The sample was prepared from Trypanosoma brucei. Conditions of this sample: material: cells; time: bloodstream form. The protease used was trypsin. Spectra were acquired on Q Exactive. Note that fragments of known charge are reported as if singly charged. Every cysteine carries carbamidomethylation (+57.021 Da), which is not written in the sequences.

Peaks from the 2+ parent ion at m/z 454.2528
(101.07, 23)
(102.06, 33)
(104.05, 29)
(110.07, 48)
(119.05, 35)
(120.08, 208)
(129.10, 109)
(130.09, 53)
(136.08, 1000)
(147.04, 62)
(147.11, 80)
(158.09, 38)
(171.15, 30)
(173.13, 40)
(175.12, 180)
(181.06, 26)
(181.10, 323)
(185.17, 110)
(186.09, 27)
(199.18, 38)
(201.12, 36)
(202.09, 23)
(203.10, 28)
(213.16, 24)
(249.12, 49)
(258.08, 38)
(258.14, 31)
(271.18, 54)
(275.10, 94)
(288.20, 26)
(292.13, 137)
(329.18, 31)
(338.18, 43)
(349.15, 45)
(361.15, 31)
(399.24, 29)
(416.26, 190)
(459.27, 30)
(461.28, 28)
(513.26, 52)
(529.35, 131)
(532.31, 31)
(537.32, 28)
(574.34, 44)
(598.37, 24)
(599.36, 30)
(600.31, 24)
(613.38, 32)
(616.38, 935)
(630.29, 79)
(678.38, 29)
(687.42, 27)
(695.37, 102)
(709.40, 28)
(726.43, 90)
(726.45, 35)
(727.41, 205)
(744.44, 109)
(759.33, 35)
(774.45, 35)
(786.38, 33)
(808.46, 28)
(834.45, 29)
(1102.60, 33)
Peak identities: y1 +R 175.12 | y2 +L 288.20 | y4 +GA 416.26 | y5 +L 529.35 | y6 +S 616.38 | y7 +Q 744.44 | b2 +YQ 292.13 | y1-NH3 158.09 | y2-NH3 271.18 | y4-NH3 399.24 | y6-H2O 598.37 | y6-NH3 599.36 | y7-H2O 726.43 | y7-NH3 727.41 | b2-NH3 275.10 | b3-H2O 361.15 | SL-CO internal 173.13 | SL internal 201.12 | SLG internal 258.14 | QSL internal 329.18 | imm Q 101.07 | imm Y 136.08
Possible identities:
1. YQSLGALR: 99%
PTMs: none
Molecular formula: C40H66N12O12
Calculated mass: 906.4923 Da
Precursor mass error: -1.4 ppm
Explained intensity: 61%
Cleavages seen: 6 of 7
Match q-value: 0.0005
Precursor neutral mass: 906.491 Da
Residues whose order the peaks leave open: G5-A6